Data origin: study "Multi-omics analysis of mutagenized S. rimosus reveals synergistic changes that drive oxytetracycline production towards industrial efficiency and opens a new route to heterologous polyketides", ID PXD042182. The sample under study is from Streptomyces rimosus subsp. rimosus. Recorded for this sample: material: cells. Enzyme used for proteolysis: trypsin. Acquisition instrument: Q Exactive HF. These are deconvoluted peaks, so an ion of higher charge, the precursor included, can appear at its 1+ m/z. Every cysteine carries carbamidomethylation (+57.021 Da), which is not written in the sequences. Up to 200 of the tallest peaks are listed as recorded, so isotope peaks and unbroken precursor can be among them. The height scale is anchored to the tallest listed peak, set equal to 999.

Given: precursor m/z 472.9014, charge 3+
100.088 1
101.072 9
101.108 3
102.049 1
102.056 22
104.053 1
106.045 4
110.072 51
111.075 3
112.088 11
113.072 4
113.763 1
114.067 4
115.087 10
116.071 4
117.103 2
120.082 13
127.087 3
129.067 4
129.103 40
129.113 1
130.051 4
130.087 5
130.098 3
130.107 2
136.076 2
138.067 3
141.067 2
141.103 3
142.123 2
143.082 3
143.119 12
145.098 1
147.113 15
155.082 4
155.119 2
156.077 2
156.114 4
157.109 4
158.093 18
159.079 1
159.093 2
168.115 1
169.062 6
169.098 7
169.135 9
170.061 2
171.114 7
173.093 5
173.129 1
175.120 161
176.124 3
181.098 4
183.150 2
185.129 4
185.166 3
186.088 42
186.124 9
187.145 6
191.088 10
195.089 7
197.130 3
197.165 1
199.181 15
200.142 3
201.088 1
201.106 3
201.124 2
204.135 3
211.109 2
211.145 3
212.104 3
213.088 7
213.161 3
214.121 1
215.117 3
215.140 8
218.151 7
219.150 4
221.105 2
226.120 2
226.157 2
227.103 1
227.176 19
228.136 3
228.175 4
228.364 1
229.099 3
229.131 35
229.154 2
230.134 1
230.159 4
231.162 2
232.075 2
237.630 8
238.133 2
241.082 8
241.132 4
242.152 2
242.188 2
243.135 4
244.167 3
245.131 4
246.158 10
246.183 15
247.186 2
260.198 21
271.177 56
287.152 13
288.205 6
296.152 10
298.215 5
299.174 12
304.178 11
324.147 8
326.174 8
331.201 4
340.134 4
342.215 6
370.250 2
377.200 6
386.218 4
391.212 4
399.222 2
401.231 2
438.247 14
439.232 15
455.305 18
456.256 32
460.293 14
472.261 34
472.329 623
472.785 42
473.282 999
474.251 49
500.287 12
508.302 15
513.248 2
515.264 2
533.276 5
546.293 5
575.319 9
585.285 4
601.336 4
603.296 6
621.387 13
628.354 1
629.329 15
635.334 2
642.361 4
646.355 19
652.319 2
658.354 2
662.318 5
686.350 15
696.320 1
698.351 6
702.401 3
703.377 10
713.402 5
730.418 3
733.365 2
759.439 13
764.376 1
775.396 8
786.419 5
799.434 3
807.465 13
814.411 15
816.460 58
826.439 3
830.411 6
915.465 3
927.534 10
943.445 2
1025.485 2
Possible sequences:
* TRLEEGQEPMAR (prob. 99%)
Mods: none; Formula: C57H97N19O21S; Monoisotopic mass: 1415.6827 Da; Precursor error: -0.2 ppm; Share of listed intensity explained: 13%; Cleavages seen: 9 of 11
Peak identities:
imm. Q: 101.07
imm. E: 102.06
imm. M: 104.05
imm. R-NH3: 112.09
imm. R: 129.11
y1-H2O+: 157.11
y1-NH3+: 158.09
y1+: 175.12
y1+ isotope: 176.12
b3++: 186.12
y2-NH3+: 229.13
y2-NH3+ isotope: 230.13
a2+: 230.16
y4++: 237.63
y4++ isotope: 238.13
b2-NH3+: 241.13
y2+: 246.16
y3+: 377.20
b4+: 500.29
y5-H2O+: 585.29
a5+: 601.34
y5+: 603.30
b5+: 629.33
a6+: 658.35
b6+: 686.35
a7+: 786.42
b7+: 814.41
a8+: 915.47
b8+: 943.45